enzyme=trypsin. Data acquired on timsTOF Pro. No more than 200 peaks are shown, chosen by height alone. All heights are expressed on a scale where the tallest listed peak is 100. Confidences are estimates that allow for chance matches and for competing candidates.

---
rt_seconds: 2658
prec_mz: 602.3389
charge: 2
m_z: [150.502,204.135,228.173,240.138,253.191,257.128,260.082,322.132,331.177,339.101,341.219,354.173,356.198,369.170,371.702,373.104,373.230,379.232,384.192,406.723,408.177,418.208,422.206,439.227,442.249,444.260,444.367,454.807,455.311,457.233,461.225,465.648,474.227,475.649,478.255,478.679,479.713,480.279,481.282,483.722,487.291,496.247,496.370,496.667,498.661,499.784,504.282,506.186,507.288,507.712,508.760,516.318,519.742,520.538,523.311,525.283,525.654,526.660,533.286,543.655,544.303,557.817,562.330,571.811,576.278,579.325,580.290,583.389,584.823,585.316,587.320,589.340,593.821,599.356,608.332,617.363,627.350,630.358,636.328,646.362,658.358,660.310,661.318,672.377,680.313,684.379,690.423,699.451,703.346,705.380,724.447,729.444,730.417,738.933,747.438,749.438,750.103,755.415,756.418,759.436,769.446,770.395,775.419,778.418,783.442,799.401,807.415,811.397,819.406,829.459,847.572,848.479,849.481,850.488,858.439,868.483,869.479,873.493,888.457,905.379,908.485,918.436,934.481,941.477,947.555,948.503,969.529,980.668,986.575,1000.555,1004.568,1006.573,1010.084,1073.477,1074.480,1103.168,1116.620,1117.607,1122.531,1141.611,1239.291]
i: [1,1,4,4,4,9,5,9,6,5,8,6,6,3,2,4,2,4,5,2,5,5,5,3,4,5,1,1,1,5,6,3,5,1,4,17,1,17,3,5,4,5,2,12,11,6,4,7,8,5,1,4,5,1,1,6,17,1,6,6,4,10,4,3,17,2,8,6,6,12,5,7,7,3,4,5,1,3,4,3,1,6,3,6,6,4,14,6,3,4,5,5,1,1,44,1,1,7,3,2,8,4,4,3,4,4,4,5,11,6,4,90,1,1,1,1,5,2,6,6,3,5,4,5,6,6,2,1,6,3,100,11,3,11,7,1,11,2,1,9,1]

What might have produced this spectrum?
{"AQGVTGPLYLGK": "almost certain, 99%"}

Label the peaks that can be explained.
y2 204.135
y4 480.279
y6 690.423
y7 747.438
y8 848.479
y9 947.555
y10 1004.568
b3 257.128
b4 356.198
b5 457.233
b10 1000.555
y7-NH3 730.417
y10-H2O 986.575
y11-H2O(2+) 557.817
b5-H2O 439.227
b6-H2O 496.247
precursor-NH3(2+) 593.821
int(PLYL) 487.291
y4 iso1 481.282
y8 iso1 849.481

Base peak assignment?
m/z 1004.568 = y10; the last 10 residues (GVTGPLYLGK), charge 1+.